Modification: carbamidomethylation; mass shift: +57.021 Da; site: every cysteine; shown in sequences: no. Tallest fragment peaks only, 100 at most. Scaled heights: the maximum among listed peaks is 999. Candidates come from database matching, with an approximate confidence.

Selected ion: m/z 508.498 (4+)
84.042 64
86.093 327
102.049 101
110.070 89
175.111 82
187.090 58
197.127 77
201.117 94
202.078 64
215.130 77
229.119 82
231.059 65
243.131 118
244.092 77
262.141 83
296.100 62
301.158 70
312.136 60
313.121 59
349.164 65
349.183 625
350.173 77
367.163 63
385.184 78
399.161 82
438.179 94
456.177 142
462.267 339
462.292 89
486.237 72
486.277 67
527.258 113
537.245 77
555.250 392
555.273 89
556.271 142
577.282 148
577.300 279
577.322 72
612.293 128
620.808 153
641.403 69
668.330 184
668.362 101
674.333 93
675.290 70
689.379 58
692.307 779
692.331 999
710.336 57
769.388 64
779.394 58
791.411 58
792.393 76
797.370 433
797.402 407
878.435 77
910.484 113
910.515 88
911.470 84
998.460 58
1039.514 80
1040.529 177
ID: SSHSGVLEIENSVDDLSSR - high, 99%
Modifications: none; Formula: C82H135N25O35; Observed mass: 2029.963 Da; Stretches of unproven order: S1-H3, I9-E10, S12-V13, S17-R19
Fragment assignments: [(110.07, "H immonium"), (229.12, "int. DL"), (244.09, "int. EN"), (312.14, "b3"), (349.18, "y3"), (399.16, "b4"), (438.18, "b5-H2O"), (456.18, "b5"), (462.27, "y4"), (527.26, "a6"), (537.25, "b6-H2O"), (555.25, "b6"), (577.28, "b11++"), (577.30, "y5"), (668.33, "b7"), (675.29, "y6-NH3"), (692.33, "y6"), (769.39, "a8"), (779.39, "y14-H2O++"), (797.37, "b8"), (878.44, "y8"), (1039.51, "b10")]

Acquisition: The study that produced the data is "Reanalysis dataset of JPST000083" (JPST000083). Sample species: Homo sapiens. Conditions of this sample: strain: 414C2 induced pluripotent stem cell line; material: cells. Protease used: trypsin. The data come from TripleTOF 5600.